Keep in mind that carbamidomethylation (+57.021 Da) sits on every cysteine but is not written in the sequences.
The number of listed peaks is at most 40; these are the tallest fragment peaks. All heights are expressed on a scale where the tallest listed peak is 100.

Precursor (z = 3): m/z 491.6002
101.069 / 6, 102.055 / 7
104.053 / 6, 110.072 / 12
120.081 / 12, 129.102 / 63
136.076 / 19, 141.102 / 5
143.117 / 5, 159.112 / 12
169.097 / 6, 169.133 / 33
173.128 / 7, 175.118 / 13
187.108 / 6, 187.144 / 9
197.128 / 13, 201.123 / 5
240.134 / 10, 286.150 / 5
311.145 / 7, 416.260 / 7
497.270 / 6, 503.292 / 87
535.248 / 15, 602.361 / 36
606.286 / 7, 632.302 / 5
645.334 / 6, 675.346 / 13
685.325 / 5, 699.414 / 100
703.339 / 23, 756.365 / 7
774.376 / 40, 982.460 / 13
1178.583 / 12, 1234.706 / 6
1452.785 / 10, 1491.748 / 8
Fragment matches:
699.41	y6+
503.29	y4+
774.38	b8+
602.36	y5+
169.13	PV-CO internal
703.34	b7+
136.08	Y immonium
535.25	b5+
197.13	PV internal
675.35	a7+
175.12	y1+
159.11	VS-CO internal
240.13	PAA internal
102.06	E immonium
173.13	SI-CO internal
416.26	y3+
756.37	b8-H2O+
187.11	VS internal
169.10	PA internal
286.15	y2-NH3+
201.12	SI internal
141.10	PA-CO internal
685.33	b7-H2O+
632.30	b6+
First choice: GGYKEPAAPVSIQR, very strong, 99%
Modifications: none
Formula: C65H105N19O20
Calculated monoisotopic mass: 1471.7783 Da
Intensity explained: 72%
Backbone bonds with an ion: 8 of 13
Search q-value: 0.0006
Measured neutral mass: 1471.779 Da
Residues the ladder does not order: G1-E5, I12-Q13

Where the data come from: Source species: Mus musculus. The peptides were not produced by a protease digestion step. These spectra were measured on Q Exactive.